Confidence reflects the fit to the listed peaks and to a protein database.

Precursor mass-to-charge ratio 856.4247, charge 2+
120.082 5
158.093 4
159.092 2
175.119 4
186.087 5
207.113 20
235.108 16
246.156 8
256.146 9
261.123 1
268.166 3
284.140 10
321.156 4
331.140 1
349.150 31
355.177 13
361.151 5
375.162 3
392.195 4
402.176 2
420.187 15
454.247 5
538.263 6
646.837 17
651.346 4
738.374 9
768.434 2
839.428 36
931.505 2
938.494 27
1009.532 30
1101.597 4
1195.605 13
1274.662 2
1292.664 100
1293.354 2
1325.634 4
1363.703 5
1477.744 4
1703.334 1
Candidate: SFNAPWAVTSLYEAR - 99%
Mods: none
Formula: C79H114N20O23
Theoretical neutral mass: 1710.8366 Da
Matched intensity: 94%
Bonds covered: 12 of 14
Source protein: Cholinesterase (BCHE, P06276)
Position in protein: 254-268
Species: Homo sapiens
Observed mass: 1710.835 Da
Order not shown by the fragments: S1-F2, Y12-E13
Identified fragments:
120.082 5 imm(F)
158.093 4 y1-NH3
159.092 2 imm(W)
175.119 4 y1
186.087 5 internal NA
207.113 20 a2
235.108 16 b2
246.156 8 y2
256.146 9 internal PW-CO
261.123 1 unknown
268.166 3 unknown
284.140 10 internal PW
321.156 4 a3
331.140 1 b3-H2O
349.150 31 b3
355.177 13 internal APW
361.151 5 unknown
375.162 3 unknown
392.195 4 a4
402.176 2 b4-H2O
420.187 15 b4
454.247 5 internal PWAV
538.263 6 y4
646.837 17 y11^2
651.346 4 y5
738.374 9 y6
768.434 2 unknown
839.428 36 y7
931.505 2 unknown
938.494 27 y8
1009.532 30 y9
1101.597 4 unknown
1195.605 13 y10
1274.662 2 y11-H2O
1292.664 100 y11
1293.354 2 unknown
1325.634 4 unknown
1363.703 5 y12
1477.744 4 y13
1703.334 1 unknown

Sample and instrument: Sample species: Homo sapiens. MS/MS fragmentation: HCD.